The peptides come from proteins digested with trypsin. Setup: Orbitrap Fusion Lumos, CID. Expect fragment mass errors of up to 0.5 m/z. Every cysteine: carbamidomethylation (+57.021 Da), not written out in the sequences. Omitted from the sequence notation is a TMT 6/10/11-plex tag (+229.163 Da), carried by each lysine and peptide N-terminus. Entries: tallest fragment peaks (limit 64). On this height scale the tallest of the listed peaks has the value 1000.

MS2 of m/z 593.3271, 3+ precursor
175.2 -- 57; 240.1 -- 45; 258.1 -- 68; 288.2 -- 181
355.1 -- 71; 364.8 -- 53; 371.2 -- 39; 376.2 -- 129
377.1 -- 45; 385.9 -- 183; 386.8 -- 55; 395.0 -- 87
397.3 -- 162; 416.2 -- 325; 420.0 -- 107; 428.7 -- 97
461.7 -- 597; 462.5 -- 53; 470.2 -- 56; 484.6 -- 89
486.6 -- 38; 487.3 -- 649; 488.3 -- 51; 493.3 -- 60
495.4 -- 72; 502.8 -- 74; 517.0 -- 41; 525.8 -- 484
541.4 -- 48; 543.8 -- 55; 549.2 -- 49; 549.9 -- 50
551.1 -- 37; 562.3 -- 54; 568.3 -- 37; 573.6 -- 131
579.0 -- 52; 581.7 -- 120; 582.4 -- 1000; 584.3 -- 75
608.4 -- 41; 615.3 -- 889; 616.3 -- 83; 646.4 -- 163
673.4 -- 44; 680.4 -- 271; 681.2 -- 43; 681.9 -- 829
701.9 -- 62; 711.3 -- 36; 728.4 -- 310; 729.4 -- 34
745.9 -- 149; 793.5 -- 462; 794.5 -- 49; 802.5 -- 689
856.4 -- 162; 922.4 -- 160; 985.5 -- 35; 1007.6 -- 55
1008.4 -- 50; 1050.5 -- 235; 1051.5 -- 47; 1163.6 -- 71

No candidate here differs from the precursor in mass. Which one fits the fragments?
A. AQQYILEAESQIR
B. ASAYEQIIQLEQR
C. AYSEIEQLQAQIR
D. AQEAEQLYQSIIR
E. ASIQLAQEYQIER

Answer: C (AYSEIEQLQAQIR). b and y ions that find a matching peak: 3 for A, 3 for B, 18 for C, 4 for D and 2 for E.

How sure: near certain, 99%
Fragment assignments: y1 (175.2); y2 (288.2); y3 (416.2); y4 (487.3); y5 (615.3); y6 (728.4); y6^2 (364.8); y7 (856.4); y7^2 (428.7); y8 (985.5); y8^2 (493.3); y9^2 (549.9); b4 (680.4); b5 (793.5); b5^2 (397.3); b6 (922.4); b6^2 (461.7); b7 (1050.5); b7^2 (525.8); b8 (1163.6); b8^2 (582.4); b9^2 (646.4); b10^2 (681.9); b11^2 (745.9); b12^2 (802.5); y4-NH3 (470.2); y8-H2O^2 or y8-NH3^2 (484.6); y4+i (488.3); y5+i (616.3); b4+i (681.2); y6+i (729.4); b5+i (794.5); b7+i (1051.5)